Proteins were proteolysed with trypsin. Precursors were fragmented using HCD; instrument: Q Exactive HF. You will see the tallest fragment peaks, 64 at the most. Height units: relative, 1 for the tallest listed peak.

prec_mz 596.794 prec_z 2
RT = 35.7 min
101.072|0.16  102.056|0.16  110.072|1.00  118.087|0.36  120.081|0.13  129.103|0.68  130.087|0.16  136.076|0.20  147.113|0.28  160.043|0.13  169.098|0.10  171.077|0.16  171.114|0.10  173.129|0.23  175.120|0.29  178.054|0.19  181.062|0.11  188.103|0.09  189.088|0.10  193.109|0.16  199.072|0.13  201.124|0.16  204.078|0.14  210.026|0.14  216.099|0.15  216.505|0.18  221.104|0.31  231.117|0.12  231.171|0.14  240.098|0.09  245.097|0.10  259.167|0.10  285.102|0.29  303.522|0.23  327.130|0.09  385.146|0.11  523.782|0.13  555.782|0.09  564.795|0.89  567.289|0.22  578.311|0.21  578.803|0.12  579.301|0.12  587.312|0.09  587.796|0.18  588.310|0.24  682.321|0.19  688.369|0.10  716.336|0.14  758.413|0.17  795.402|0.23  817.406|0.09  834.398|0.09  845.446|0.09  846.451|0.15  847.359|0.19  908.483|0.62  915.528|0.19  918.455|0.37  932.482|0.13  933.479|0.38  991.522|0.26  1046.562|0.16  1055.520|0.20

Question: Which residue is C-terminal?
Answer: It is arginine (R).

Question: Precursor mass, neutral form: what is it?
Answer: 1191.573 Da, found by subtracting 1.00728 from the m/z and multiplying the difference by 2.

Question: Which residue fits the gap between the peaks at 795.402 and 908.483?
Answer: The interval measures 113.081 and matches leucine or isoleucine (L/I), residue mass 113.084.

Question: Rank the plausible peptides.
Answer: HM(ox)LIDATYGR, 99%

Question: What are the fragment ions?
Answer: H immonium at 110.07; precursor-CH4SO++ at 564.80; y8 at 908.48; b2-CH4SO at 221.10; b2 at 285.10; y1 at 175.12; y9-CH4SO at 991.52; y7 at 795.40; y5 at 567.29; Y immonium at 136.08; y9 at 1055.52; y6 at 682.32

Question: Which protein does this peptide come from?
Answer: Putative regulatory protein DFP98_103152 (DFP98_103152, A0A3D9KIT9, Cohnella phaseoli), residues 82 to 91 (shared; other genes: 1).

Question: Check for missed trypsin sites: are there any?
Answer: None present.

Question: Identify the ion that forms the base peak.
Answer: m/z 110.072 is H immonium: the immonium ion of histidine.

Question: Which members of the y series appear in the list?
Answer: y1, y5, y6, y7, y8 and y9.